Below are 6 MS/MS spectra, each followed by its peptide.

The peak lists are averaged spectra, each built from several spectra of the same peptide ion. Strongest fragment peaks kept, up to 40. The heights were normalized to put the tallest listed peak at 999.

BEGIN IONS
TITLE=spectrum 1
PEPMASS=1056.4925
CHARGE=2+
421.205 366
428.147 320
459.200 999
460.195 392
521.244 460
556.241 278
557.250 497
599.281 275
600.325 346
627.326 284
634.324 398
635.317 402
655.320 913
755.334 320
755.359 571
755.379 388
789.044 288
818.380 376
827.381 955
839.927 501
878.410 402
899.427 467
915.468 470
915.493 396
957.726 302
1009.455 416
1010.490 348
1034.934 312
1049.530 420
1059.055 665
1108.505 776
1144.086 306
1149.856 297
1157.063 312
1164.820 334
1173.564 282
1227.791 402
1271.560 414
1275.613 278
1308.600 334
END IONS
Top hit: IDETPVWYVMDELGSAMR
Conf.: 0.99
Other candidates: n/a
Chemical formula: C93H142N22O30S2
Monoisotopic mass: 2110.9704 Da
Matched intensity: 41%
Residues whose order the peaks leave open: I1-T4, D11-E12, G14-R18
Fragment assignments:
ion	m/z
y(5)	521.24
y(6)	634.32
y(8)	878.41
y(9)	1009.46
y(10)	1108.51
y(11)	1271.56
y(14)^2+	827.38
b(4)	459.20
b(5)	556.24
b(6)	655.32
y(14)-H2O^2+	818.38
a(6)	627.33
b(4) 13C	460.20

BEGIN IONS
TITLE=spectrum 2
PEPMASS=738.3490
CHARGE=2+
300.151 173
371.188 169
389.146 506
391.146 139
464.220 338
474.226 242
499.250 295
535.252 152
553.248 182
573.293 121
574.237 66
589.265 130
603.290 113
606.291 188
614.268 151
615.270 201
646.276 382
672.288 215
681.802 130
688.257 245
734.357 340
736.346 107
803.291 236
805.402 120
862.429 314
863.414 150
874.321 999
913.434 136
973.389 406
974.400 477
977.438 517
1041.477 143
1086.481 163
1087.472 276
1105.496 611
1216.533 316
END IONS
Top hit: LADAGADGAQAAAAM(+15.99)R
Conf.: 0.99
Other candidates: n/a
Chemical formula: C58H98N20O23S
Monoisotopic mass: 1474.6834 Da
Matched intensity: 49%
Residues whose order the peaks leave open: G5-A6, A13-R16
Fragment assignments:
ion	m/z
y(4)	464.22
y(5)	535.25
y(6)	606.29
y(7)	734.36
y(8)	805.40
y(9)	862.43
y(10)	977.44
y(12)	1105.50
y(12)^2+	553.25
y(14)^2+	646.28
y(15)^2+	681.80
b(3)	300.15
b(4)	371.19
b(6)	499.25
b(7)	614.27
y(6)-NH3	589.27
y(10)-CH4SO	913.43
y(12)-H2O	1087.47

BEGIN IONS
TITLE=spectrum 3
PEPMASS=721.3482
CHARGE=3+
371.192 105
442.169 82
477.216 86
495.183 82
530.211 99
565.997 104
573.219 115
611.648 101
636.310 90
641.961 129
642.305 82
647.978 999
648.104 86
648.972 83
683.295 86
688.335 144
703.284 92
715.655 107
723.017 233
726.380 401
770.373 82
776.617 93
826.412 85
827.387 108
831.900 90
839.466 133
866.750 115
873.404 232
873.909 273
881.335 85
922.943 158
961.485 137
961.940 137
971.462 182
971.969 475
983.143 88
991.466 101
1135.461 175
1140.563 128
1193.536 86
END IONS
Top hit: GYPVGSWEFGNELSGHGIGAK
Conf.: 0.90
Other candidates: n/a
Chemical formula: C98H140N26O30
Monoisotopic mass: 2161.0229 Da
Matched intensity: 40%
Residues whose order the peaks leave open: G1-Y2, G5-E12, S14-K21
Fragment assignments:
ion	m/z
y(8)	726.38
y(9)	839.47
y(17)^2+	873.40
y(18)^2+	922.94
y(19)^2+	971.46
y(19)^3+	647.98
precursor-NH3^3+	715.66
y(17)^2+ 13C	873.91

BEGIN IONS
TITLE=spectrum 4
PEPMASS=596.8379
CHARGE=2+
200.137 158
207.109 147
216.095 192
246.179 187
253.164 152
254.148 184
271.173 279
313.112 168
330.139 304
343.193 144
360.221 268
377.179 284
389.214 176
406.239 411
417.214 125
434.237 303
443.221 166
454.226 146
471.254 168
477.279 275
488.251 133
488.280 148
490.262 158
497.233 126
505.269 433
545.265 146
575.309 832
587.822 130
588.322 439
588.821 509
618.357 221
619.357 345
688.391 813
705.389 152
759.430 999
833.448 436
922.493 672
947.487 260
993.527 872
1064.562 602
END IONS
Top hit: KAAYALSQNVK
Conf.: 0.99
Other candidates: n/a
Chemical formula: C53H89N15O16
Monoisotopic mass: 1191.6612 Da
Matched intensity: 88%
Residues whose order the peaks leave open: V10-K11
Fragment assignments:
ion	m/z
y(2)	246.18
y(3)	360.22
y(4)	488.28
y(5)	575.31
y(6)	688.39
y(7)	759.43
y(8)	922.49
y(9)	993.53
y(10)	1064.56
b(2)	200.14
b(3)	271.17
b(4)	434.24
b(5)	505.27
b(6)	618.36
b(7)	705.39
b(8)	833.45
b(9)	947.49
y(3)-NH3	343.19
y(4)-NH3	471.25
b(3)-H2O	253.16
b(3)-NH3	254.15
b(5)-NH3	488.25
a(4)	406.24
a(5)	477.28
precursor-H2O^2+	587.82
precursor-NH3^2+	588.32
int SQ	216.10
int SQN	330.14
int AAYA	377.18
int LSQN	443.22
precursor-NH3^2+ 13C	588.82

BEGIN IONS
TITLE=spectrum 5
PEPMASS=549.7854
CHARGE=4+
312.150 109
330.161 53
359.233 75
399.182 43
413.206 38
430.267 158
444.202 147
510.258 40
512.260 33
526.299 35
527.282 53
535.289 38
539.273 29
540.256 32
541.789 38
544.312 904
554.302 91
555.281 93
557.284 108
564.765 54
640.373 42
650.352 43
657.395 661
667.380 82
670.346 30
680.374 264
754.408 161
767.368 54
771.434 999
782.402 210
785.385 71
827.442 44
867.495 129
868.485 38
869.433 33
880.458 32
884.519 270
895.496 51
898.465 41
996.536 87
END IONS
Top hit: IGHVQYSLVAGDEFPGHTLR
Conf.: 0.90
Other candidates: n/a
Chemical formula: C99H150N28O29
Monoisotopic mass: 2195.1124 Da
Matched intensity: 13%
Residues whose order the peaks leave open: I1-Q5, Y6-S7, V9-A10, G11-E13, P15-G16, H17-R20
Fragment assignments:
ion	m/z
y(4)	526.30
y(6)	680.37
y(7)	827.44
y(10)^2+	564.77
b(5)	535.29
b(7)	785.39
b(8)	898.47
b(7)-H2O	767.37
b(8)-H2O	880.46
b(11)-H2O^2+	554.30

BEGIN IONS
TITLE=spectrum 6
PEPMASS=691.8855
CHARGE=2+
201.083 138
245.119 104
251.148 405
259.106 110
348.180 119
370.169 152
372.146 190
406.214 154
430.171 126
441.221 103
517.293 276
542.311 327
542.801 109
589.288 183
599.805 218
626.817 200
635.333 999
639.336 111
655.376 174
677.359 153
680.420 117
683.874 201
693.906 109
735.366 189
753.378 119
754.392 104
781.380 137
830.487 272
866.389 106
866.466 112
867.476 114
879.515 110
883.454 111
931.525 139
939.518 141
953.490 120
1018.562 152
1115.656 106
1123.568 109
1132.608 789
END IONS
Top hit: IHNSTSLLQEIK
Conf.: 0.99
Other candidates: n/a
Chemical formula: C60H103N17O20
Monoisotopic mass: 1381.7565 Da
Matched intensity: 52%
Residues whose order the peaks leave open: S6-L7, Q9-E10, I11-K12
Fragment assignments:
ion	m/z
y(4)	517.29
y(7)	830.49
y(8)	931.53
y(9)	1018.56
y(10)	1132.61
y(11)^2+	635.33
b(2)	251.15
b(7)	753.38
b(8)	866.47
b(10)	1123.57
y(11)-NH3^2+	626.82
b(7)-H2O	735.37
b(7) 13C	754.39
b(8) 13C	867.48

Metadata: The sample originates from Zea mays. The technique used to fragment the peptides was CID.